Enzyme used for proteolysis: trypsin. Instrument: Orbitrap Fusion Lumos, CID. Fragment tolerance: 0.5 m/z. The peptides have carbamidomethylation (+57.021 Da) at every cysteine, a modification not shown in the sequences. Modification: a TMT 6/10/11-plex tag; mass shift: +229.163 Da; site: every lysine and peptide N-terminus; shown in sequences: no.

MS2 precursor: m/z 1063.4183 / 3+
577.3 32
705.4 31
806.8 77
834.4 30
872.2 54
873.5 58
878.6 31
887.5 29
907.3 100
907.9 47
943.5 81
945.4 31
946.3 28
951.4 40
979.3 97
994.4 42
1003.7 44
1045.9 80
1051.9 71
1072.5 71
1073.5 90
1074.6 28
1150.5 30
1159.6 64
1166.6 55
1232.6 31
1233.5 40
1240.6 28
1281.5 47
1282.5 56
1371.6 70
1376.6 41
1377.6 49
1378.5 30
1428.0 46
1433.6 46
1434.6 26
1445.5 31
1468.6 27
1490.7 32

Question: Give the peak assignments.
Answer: 577.3 (y4) | 705.4 (y5) | 834.4 (y6) | 994.4 (y7) | 1166.6 (y9) | 1281.5 (y10) | 806.8 (y14 2+) | 878.6 (y16 2+) | 907.3 (y17 2+) | 979.3 (y19 2+) | 943.5 (b7) | 1072.5 (b8) | 1232.6 (b9) | 1376.6 (b11) | 1433.6 (b12) | 1490.7 (b13) | 1428.0 (b26 2+) | 945.4 (b18-H2O 2+) | 1233.5 (b23-H2O 2+) | 1434.6 (b12 iso1)

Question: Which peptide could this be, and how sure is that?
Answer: AGPCEQAECGSGGSGSGEDGDCEQELCR, probability 0.99

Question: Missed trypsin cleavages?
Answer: Missed cleavages: none.

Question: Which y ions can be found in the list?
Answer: y4, y5, y6, y7, y9, y10, y14, y16, y17 and y19.